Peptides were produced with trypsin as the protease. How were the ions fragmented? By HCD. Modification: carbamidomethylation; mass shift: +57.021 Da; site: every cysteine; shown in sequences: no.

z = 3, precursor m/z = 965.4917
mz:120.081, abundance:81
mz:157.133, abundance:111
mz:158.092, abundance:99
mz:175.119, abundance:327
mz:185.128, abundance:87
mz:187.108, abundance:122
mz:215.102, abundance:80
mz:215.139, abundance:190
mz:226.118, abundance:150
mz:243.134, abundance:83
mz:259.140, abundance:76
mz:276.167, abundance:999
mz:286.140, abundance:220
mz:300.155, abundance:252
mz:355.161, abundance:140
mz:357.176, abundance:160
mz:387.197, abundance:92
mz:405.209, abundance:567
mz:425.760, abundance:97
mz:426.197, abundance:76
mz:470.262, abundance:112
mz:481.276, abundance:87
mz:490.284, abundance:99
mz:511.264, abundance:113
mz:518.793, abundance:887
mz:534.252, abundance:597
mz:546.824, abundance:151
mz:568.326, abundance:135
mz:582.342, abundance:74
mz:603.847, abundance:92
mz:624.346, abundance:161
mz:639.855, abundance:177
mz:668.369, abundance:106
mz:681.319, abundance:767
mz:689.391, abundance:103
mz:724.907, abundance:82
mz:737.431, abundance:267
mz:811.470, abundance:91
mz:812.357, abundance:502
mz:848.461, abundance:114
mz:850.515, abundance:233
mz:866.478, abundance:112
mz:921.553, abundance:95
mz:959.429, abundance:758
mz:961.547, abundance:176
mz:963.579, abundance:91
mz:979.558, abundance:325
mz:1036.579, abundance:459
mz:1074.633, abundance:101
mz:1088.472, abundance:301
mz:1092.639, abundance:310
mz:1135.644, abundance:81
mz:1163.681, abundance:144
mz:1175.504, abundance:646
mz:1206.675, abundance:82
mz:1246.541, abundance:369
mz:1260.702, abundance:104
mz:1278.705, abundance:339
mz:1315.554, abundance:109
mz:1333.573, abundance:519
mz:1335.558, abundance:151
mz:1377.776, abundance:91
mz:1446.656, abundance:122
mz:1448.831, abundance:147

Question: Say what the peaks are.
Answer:
- 175.12: y1 +R
- 276.17: y2 +T
- 405.21: y3 +E
- 534.25: y4 +E
- 681.32: y5 +F
- 812.36: y6 +M
- 959.43: y7 +F
- 1088.47: y8 +E
- 1175.50: y9 +S
- 1246.54: y10 +A
- 1333.57: y11 +S
- 1446.66: y12 +I
- 243.13: b2 +EL
- 866.48: b7
- 979.56: b8 +L
- 490.28: b8(2+)
- 1092.64: b9 +I
- 546.82: b9(2+)
- 1163.68: b10 +A
- 582.34: b10(2+)
- 1278.71: b11 +D
- 639.86: b11(2+)
- 1377.78: b12 +V
- 689.39: b12(2+)
- 724.91: b13(2+) +A
- 158.09: y1-NH3
- 259.14: y2-NH3
- 387.20: y3-H2O
- 1315.55: y11-H2O
- 848.46: b7-H2O
- 961.55: b8-H2O
- 481.28: b8-H2O(2+)
- 1074.63: b9-H2O
- 1260.70: b11-H2O
- 215.14: a2
- 157.13: int(IA-CO)
- 185.13: int(IA)
- 187.11: int(DV-CO)
- 215.10: int(DV)
- 226.12: int(PQ)
- 286.14: int(ADV)
- 300.16: int(IAD)
- 355.16: int(PQE)
- 357.18: int(ADVA)
- 511.26: int(PQER)
- 624.35: int(PQERL)
- 737.43: int(PQERLL)
- 120.08: Imm-F

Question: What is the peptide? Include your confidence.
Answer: ELPQERLLIADVAISASEFMFEETR
Chance of being right: 99%
Also possible: none close

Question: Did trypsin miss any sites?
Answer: 1 missed: after R6.